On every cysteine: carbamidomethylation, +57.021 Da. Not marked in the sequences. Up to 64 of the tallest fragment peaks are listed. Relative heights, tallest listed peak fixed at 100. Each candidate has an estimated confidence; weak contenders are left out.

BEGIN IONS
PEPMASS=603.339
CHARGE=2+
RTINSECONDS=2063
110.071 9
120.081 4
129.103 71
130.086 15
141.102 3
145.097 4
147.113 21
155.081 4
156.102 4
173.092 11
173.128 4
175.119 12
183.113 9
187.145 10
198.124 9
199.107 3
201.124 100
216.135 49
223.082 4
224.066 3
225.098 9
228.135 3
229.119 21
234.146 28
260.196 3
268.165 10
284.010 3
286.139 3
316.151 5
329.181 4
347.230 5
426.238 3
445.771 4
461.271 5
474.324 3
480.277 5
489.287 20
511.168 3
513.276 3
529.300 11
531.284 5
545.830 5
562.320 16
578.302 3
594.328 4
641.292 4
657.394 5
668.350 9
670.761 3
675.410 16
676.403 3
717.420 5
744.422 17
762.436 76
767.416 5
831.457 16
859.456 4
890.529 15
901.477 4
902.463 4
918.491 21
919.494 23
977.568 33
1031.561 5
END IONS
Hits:
1) DISKSLTNLSK (99%)
Modifications: none
Molecular formula: C51H92N14O19
Calculated mass: 1204.6663 Da
Matched intensity: 72%
Cleavages seen: 10 of 10
Source protein: Cytochrome P450 2C9 (CYP2C9, P11712)
Organism: Homo sapiens
Peak annotations: y1-H2O+ 129.103; y1-NH3+ 130.086; y1+ 147.113; a2+ 201.124; y2-H2O+ 216.135; internal NL 228.135; b2+ 229.119; y2+ 234.146; b3+ 316.151; internal LTN 329.181; y3+ 347.230; b4-H2O+ 426.238; y8++ 445.771; y4+ 461.271; y9-H2O++ 480.277; y9++ 489.287; b5-H2O+ 513.276; b5+ 531.284; y10++ 545.830; y5+ 562.320; parent-H2O++ 594.328; y6-H2O+ 657.394; y6+ 675.410; y7-H2O+ 744.422; y7+ 762.436; a8+ 831.457; b8+ 859.456; y8+ 890.529; y9+ 977.568

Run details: The analysed material came from Homo sapiens. Digestion was done with trypsin. Fragmentation | HCD.